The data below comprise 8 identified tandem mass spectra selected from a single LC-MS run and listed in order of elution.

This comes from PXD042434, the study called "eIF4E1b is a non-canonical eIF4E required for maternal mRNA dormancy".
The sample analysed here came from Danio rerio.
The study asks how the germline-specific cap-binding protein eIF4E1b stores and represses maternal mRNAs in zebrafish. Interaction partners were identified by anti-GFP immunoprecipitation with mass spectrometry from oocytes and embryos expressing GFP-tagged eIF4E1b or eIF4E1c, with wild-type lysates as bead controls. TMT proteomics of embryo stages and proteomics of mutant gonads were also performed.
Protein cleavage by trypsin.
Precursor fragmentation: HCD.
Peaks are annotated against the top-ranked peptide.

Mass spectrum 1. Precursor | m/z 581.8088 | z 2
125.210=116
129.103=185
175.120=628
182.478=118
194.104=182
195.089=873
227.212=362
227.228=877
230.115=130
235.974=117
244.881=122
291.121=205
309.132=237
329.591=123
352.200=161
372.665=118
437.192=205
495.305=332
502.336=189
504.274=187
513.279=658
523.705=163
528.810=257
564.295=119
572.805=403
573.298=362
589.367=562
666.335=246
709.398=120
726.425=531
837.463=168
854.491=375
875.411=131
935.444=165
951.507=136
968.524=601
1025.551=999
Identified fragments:
mz,ion
175.120,y1
502.336,y4
589.367,y5
726.425,y6
854.491,y7
968.524,y8
1025.551,y9
513.279,y9++
195.089,b2
309.132,b3
437.192,b4
875.411,b8
709.398,y6-NH3
837.463,y7-NH3
951.507,y8-NH3
504.274,y9-H2O++
291.121,b3-H2O
372.665,b7-H2O++
572.805,precursor-H2O++
573.298,precursor-NH3++
Best hit: HGNQHSTLIR
Confidence in the match: very strong, 99%
Could also be: none in contention

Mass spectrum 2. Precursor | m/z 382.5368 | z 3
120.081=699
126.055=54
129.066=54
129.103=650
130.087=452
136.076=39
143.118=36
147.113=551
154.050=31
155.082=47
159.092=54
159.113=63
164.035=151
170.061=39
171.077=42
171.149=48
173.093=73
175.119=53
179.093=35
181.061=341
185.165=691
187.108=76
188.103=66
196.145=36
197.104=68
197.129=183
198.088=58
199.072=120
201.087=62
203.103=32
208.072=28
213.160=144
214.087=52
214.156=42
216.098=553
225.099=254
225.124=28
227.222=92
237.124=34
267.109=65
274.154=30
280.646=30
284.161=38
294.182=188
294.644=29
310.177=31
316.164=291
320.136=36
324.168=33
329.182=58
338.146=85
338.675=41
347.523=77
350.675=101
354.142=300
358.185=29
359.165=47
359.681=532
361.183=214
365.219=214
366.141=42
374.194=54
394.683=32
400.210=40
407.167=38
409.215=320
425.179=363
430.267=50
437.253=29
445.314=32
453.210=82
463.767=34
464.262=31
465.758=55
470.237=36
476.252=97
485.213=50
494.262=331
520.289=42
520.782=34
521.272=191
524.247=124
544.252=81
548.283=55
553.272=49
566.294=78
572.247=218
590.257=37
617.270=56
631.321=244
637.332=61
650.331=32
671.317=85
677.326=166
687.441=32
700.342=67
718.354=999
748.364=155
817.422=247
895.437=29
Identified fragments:
mz,ion
147.113,y1
294.182,y2
365.219,y3
494.262,y4
631.321,y5
316.164,y5++
718.354,y6
359.681,y6++
817.422,y7
409.215,y7++
465.758,y8++
216.098,b2
329.182,b3
129.103,y1-H2O
130.087,y1-NH3
476.252,y4-H2O
700.342,y6-H2O
350.675,y6-H2O++
400.210,y7-H2O++
520.782,y9-H2O++
521.272,y9-NH3++
198.088,b2-H2O
199.072,b2-NH3
188.103,a2
159.113,int(VS-CO)
173.093,int(EA-CO)
185.165,int(LV-CO)
187.108,int(VS)
197.104,int(SH-CO)
201.087,int(EA)
213.160,int(LV)
225.099,int(SH)
267.109,int(HE)
320.136,int(HEA-H2O)
324.168,int(VSH)
338.146,int(HEA)
354.142,int(SHE)
425.179,int(SHEA)
437.253,int(LVSH)
453.210,int(VSHE)
485.213,int(HEAF)
120.081,imm F
Best hit: SQLVSHEAFK
Confidence in the match: very strong, 99%
Could also be: none in contention

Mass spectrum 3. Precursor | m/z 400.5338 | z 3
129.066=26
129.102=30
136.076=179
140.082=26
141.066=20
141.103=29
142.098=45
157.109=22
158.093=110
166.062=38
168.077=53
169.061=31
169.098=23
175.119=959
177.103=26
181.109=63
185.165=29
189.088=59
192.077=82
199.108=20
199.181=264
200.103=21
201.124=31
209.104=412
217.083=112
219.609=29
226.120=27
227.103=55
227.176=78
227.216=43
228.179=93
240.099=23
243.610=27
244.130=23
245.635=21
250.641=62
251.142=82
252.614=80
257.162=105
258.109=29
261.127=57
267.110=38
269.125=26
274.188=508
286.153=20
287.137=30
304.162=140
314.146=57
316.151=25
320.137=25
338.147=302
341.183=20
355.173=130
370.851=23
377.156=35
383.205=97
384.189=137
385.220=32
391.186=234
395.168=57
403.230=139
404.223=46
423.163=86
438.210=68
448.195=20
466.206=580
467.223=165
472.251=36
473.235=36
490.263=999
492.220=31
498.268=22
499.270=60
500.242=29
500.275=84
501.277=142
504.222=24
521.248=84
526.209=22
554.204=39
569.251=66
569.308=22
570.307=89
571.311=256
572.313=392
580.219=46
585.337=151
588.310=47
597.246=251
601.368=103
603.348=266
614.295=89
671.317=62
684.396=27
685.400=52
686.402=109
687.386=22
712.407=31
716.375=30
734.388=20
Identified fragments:
mz,ion
175.119,y1
274.188,y2
403.230,y3
490.263,y4
245.635,y4++
603.348,y5
734.388,y6
209.104,b2
338.147,b3
466.206,b4
597.246,b5
157.109,y1-H2O
158.093,y1-NH3
257.162,y2-NH3
385.220,y3-H2O
472.251,y4-H2O
473.235,y4-NH3
585.337,y5-H2O
716.375,y6-H2O
320.137,b3-H2O
448.195,b4-H2O
580.219,b5-NH3
181.109,a2
438.210,a4
569.251,a5
189.088,int(SE-CO)
201.124,int(LS)
217.083,int(SE)
240.099,int(EQ-H2O)
258.109,int(EQ)
267.110,int(HE)
316.151,int(SEV)
377.156,int(HEQ-H2O)
395.168,int(HEQ)
526.209,int(HEQM)
Best hit: AHEQMLSEVR
Confidence in the match: very strong, 99%
Could also be: none in contention

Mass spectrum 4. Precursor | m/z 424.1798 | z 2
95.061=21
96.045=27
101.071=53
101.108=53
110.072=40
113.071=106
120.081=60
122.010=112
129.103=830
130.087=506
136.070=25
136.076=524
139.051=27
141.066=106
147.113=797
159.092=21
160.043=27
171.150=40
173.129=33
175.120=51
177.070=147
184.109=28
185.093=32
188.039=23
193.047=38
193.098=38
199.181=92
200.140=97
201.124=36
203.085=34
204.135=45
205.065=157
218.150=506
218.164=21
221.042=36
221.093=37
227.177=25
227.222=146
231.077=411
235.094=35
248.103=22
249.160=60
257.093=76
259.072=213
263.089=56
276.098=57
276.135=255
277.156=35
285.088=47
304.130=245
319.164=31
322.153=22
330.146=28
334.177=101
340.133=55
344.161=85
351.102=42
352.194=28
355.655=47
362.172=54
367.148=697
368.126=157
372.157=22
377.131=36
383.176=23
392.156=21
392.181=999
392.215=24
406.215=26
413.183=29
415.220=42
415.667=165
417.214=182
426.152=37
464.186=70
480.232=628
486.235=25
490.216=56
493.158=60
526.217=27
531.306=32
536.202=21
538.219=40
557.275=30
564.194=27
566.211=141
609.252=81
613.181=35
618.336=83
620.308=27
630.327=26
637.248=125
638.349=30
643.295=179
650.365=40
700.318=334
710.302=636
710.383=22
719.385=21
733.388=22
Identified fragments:
mz,ion
147.113,y1
218.150,y2
367.148,y3
480.232,y4
643.295,y5
322.153,y5++
700.318,y6
205.065,b2
368.126,b3
129.103,y1-H2O
130.087,y1-NH3
200.140,y2-H2O
201.124,y2-NH3
141.066,b2-CH4SO
304.130,b3-CH4SO
417.214,b4-CH4SO
566.211,b5-CH4SO
637.248,b6-CH4SO
177.070,a2
340.133,a3
392.181,precursor-CH4SO++
415.667,precursor-NH3++
334.177,int(GYL)
426.152,int(YLC[+45.9877])
101.108,imm K
136.076,imm Y
Best hit: M[+15.9949]GYLC[+45.9877]AK
Confidence in the match: strong, 90%
Could also be: none in contention

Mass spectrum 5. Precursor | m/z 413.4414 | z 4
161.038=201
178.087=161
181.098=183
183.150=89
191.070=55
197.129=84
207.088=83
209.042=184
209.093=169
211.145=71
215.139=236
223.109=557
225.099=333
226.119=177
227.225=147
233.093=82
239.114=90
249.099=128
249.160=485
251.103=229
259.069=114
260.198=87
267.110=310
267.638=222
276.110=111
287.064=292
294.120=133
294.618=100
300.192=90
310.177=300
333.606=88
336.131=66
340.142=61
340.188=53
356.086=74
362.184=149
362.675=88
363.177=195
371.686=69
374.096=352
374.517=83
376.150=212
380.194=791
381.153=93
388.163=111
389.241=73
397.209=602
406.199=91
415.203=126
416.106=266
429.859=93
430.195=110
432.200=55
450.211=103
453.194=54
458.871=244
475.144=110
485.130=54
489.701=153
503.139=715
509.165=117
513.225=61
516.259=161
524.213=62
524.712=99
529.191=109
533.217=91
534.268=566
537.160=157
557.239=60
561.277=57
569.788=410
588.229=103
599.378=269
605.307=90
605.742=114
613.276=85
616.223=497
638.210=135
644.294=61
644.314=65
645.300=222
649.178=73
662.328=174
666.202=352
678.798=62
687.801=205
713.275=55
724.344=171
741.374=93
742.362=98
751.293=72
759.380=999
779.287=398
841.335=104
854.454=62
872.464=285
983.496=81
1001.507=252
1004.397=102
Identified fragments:
mz,ion
310.177,y2
397.209,y3
534.268,y4
267.638,y4++
662.328,y5
759.380,y6
380.194,y6++
872.464,y7
1001.507,y8
569.788,y9++
429.859,y10+++
687.801,y11++
458.871,y11+++
513.225,y12+++
779.287,b6
516.259,y4-H2O
644.314,y5-H2O
645.300,y5-NH3
741.374,y6-H2O
854.454,y7-H2O
983.496,y8-H2O
561.277,y9-NH3++
678.798,y11-H2O++
249.160,a2
751.293,a6
340.188,int(ELP)
356.086,int(SC[+45.9877]H-H2O)
363.177,int(PQH)
374.096,int(SC[+45.9877]H)
388.163,int(HSY)
416.106,int(C[+45.9877]HE)
450.211,int(PQHS)
503.139,int(SC[+45.9877]HE)
529.191,int(C[+45.9877]HEL)
537.160,int(YSC[+45.9877]H)
613.276,int(PQHSY)
430.195,y10+++ isotope
Best hit: LYSC[+45.9877]HELPQHSYK
Confidence in the match: strong, 90%
Could also be: none in contention

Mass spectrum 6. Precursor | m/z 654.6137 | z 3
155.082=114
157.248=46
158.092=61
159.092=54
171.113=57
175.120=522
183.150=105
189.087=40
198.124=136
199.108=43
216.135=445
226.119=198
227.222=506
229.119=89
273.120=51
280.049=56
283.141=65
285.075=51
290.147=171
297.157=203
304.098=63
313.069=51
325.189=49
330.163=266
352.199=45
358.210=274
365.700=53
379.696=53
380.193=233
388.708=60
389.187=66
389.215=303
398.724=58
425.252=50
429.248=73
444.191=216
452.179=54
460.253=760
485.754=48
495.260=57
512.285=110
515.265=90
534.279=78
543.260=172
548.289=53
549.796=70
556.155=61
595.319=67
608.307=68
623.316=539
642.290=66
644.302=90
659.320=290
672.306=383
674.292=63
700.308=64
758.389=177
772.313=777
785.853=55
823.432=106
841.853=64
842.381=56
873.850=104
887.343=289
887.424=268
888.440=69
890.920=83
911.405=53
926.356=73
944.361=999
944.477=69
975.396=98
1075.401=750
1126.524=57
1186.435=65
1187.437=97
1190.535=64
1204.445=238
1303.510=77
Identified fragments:
mz,ion
175.120,y1
290.147,y2
389.215,y3
460.253,y4
623.316,y5
772.313,y6
887.343,y7
944.361,y8
1075.401,y9
1204.445,y10
1303.510,y11
873.850,y16++
216.135,b2
512.285,b6
659.320,b7
330.163,b7++
758.389,b8
379.696,b8++
887.424,b9
158.092,y1-NH3
273.120,y2-NH3
926.356,y8-H2O
1186.435,y10-H2O
841.853,y16-CH4SO++
198.124,b2-H2O
199.108,b2-NH3
352.199,b4-H2O
495.260,b6-NH3
595.319,b7-CH4SO
642.290,b7-NH3
823.432,b9-CH4SO
1126.524,b12-CH4SO
155.082,int(PG)
171.113,int(AV)
226.119,int(PGA)
229.119,int(VE)
285.075,int(C[+45.9877]Y-CO)
297.157,int(PGAA)
304.098,int(MGD)
313.069,int(C[+45.9877]Y)
389.187,int(AAM[+15.9949]V)
444.191,int(PGAAM[+15.9949])
543.260,int(PGAAM[+15.9949]V)
Best hit: SKPGAAM[+15.9949]VEMGDC[+45.9877]YAVDR
Confidence in the match: strong, 90%
Could also be: none in contention

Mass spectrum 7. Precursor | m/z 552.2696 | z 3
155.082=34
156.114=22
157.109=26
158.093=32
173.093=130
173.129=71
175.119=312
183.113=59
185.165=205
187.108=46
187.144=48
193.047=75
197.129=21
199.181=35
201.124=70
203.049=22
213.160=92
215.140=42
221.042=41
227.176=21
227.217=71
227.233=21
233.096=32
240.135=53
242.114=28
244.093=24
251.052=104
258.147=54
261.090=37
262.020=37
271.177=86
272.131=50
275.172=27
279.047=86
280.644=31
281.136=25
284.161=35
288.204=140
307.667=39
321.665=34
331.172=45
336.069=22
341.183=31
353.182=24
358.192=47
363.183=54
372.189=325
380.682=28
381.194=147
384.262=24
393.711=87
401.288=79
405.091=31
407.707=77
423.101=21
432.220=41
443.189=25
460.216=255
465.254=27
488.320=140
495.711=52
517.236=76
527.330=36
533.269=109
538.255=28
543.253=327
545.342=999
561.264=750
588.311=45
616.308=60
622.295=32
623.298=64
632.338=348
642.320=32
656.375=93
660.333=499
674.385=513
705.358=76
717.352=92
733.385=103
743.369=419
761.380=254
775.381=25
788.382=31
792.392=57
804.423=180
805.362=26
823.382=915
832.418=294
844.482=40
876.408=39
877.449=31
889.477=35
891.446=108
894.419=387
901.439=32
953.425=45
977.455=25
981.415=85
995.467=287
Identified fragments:
mz,ion
175.119,y1
288.204,y2
401.288,y3
488.320,y4
545.342,y5
674.385,y6
823.382,y7
894.419,y8
995.467,y9
331.172,b3
460.216,b4
561.264,b5
281.136,b5++
660.333,b6
761.380,b7
381.194,b7++
832.418,b8
981.415,b9
157.109,y1-H2O
158.093,y1-NH3
271.177,y2-NH3
384.262,y3-NH3
527.330,y5-H2O
656.375,y6-H2O
876.408,y8-H2O
977.455,y9-H2O
443.189,b4-NH3
543.253,b5-H2O
272.131,b5-H2O++
642.320,b6-H2O
321.665,b6-H2O++
743.369,b7-H2O
372.189,b7-H2O++
407.707,b8-H2O++
432.220,a4
533.269,a5
632.338,a6
733.385,a7
804.423,a8
953.425,a9
155.082,int(TA-H2O)
173.093,int(TA)
173.129,int(TV-CO)
183.113,int(TV-H2O)
193.047,int(AC[+45.9877]-CO)
199.181,int(IL-CO)
201.124,int(TV)
221.042,int(AC[+45.9877])
227.176,int(IL)
240.135,int(GSI-H2O)
251.052,int(C[+45.9877]E-CO)
258.147,int(GSI)
279.047,int(C[+45.9877]E)
336.069,int(C[+45.9877]EG)
423.101,int(C[+45.9877]EGS)
Best hit: RSSETVTAC[+45.9877]EGSILR
Confidence in the match: strong, 90%
Could also be: none in contention

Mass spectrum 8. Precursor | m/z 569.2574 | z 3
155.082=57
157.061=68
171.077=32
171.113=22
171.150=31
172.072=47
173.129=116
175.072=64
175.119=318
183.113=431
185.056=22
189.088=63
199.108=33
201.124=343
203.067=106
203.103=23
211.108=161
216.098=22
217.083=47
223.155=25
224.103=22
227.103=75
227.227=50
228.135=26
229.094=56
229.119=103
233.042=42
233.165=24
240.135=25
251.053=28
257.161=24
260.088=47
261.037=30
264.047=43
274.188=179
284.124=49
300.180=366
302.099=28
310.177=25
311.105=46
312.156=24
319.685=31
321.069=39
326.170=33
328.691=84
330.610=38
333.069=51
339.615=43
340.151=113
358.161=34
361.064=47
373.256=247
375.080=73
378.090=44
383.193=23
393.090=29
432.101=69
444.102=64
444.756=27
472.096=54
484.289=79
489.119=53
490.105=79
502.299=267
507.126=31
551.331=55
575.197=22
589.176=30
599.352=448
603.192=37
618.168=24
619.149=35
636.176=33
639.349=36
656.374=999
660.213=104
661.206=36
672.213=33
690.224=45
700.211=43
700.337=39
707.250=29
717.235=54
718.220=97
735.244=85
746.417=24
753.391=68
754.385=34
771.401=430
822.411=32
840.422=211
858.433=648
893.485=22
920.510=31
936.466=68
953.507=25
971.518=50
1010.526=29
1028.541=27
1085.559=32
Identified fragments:
mz,ion
175.119,y1
274.188,y2
373.256,y3
502.299,y4
599.352,y5
300.180,y5++
656.374,y6
328.691,y6++
771.401,y7
858.433,y8
971.518,y9
1028.541,y10
1085.559,y11
229.119,b2
358.161,b3
735.244,b7
257.161,y2-NH3
484.289,y4-H2O
639.349,y6-NH3
319.685,y6-H2O++
753.391,y7-H2O
840.422,y8-H2O
953.507,y9-H2O
1010.526,y10-H2O
211.108,b2-H2O
340.151,b3-H2O
603.192,b5-H2O
660.213,b6-H2O
717.235,b7-H2O
718.220,b7-NH3
201.124,a2
707.250,a7
155.082,int(GP)
171.113,int(GL)
172.072,int(NG)
175.072,int(SD-CO)
185.056,int(SD-H2O)
199.108,int(PE-CO)
203.067,int(SD)
227.103,int(PE)
228.135,int(GGL)
229.094,int(NGG)
260.088,int(SDG)
264.047,int(C[+45.9877]N)
284.124,int(GPE)
321.069,int(C[+45.9877]NG)
326.170,int(PEV)
375.080,int(EC[+45.9877]N-H2O)
378.090,int(C[+45.9877]NGG)
383.193,int(GPEV)
393.090,int(EC[+45.9877]N)
Best hit: EVEC[+45.9877]NGGLSDGPEVVR
Confidence in the match: strong, 90%
Could also be: none in contention